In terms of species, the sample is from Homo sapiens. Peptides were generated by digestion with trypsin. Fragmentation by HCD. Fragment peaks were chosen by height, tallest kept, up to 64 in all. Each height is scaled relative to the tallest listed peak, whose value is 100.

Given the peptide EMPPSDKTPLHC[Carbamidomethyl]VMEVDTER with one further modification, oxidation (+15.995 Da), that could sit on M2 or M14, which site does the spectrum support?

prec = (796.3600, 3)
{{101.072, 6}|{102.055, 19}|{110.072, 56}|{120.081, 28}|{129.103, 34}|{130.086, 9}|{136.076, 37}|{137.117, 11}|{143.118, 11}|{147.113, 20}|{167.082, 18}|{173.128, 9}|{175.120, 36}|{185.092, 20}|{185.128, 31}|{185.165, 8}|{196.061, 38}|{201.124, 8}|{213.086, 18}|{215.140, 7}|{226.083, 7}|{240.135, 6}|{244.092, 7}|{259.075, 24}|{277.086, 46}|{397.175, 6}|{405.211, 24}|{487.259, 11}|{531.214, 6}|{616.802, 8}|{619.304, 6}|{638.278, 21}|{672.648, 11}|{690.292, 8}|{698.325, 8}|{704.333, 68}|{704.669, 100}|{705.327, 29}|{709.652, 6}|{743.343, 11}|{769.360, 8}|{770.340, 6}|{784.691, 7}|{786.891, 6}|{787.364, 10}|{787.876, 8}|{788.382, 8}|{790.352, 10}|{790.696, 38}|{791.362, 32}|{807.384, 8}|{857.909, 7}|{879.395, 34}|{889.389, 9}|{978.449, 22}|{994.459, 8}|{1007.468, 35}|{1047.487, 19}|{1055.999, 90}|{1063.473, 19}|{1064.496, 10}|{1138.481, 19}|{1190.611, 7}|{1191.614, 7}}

Result: site M2, EM[Oxidation]PPSDKTPLHC[Carbamidomethyl]VMEVDTER. ion(s): b2 at 277.086, y17²⁺ at 1007.468 and y18²⁺ at 1055.999 | fits: M2 | does not fit: M14.

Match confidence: secure
Assignments: 704.67 = y18³⁺+i; 1056.00 = y18²⁺; 704.33 = y18³⁺; 110.07 = immonium H; 277.09 = b2; 790.70 = p-NH3³⁺; 175.12 = y1; 1007.47 = y17²⁺; 879.40 = y7; 705.33 = b12²⁺; 259.08 = b2-H2O; 405.21 = y3; 978.45 = y8; 638.28 = y10²⁺; 185.09 = internal PS; 1138.48 = y9; 102.06 = a1; 1047.49 = y18-NH3²⁺; 167.08 = internal PS-H2O; 213.09 = b2-CH4SO; 743.34 = y12²⁺; 790.35 = p-H2O³⁺; 857.91 = y14²⁺; 619.30 = y5; 397.18 = internal PPSD